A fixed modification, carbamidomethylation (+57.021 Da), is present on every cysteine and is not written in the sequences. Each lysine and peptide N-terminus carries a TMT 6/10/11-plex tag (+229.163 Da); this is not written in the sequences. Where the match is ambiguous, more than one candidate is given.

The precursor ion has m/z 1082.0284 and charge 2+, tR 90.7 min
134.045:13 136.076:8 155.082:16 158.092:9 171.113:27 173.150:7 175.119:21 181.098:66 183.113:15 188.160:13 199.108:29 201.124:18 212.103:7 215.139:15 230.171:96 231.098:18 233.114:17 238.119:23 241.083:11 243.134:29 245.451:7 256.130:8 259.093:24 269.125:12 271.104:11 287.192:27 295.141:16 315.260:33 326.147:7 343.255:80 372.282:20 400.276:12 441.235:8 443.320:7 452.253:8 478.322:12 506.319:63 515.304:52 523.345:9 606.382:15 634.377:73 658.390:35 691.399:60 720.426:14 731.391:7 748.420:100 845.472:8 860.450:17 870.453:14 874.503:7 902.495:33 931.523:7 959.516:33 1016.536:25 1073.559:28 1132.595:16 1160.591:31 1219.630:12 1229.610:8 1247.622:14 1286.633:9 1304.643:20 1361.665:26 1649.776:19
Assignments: 134.05 y1; 136.08 imm. Y; 155.08 int(GP); 171.11 int(PT-CO); 181.10 int(PT-H2O); 199.11 int(PT); 212.10 int(GGP); 215.14 int(TI); 230.17 intact tag; 231.10 int(EE-CO); 233.11 y2; 238.12 int(GPT-H2O); 241.08 int(EE-H2O); 243.13 int(IE); 256.13 int(GPT); 259.09 int(EE); 269.13 int(GGPG); 315.26 a1; 326.15 int(PGGGG); 343.26 b1; 441.24 int(PTIE); 478.32 a2; 506.32 b2; 606.38 a3; 634.38 b3; 691.40 b4; 720.43 a5; 731.39 b5-NH3; 748.42 b5; 845.47 b6; 874.50 a7; 902.50 b7; 931.52 a8; 959.52 b8; 1016.54 b9; 1073.56 b10; 1132.60 a11; 1160.59 b11; 1219.63 a12; 1229.61 b12-H2O; 1247.62 b12; 1286.63 b13-H2O; 1304.64 b13; 1361.67 b14
Assignment: LYQGGPGGGGSSGGPTIEEVD (prob. 99%)
Mods: only the fixed ones
Formula: C89[13C]4H144N23[15N]O35
Monoisotopic mass: 2162.0330 Da
Error: +4.3 ppm
Intensity explained: 78%
Backbone bonds with an ion: 16 of 20
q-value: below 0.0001
From protein: Heat shock-related 70 kDa protein 2 (Hspa2, P17156)
Measured neutral mass: 2162.042 Da
Order not fixed by the main ion series: P15-E19

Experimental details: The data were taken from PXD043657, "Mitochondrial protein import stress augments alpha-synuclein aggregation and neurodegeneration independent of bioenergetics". The sample material stems from Mus musculus. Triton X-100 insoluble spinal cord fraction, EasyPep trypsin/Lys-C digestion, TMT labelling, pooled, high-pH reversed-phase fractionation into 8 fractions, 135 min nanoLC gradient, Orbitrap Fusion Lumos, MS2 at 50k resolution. Sample conditions: material: spinal cord, Triton X-100 insoluble fraction; extract: 0.5% Triton X-100 insoluble fraction. The proteins were cleaved with trypsin. The mass spectrometer used for acquisition was Orbitrap Fusion Lumos.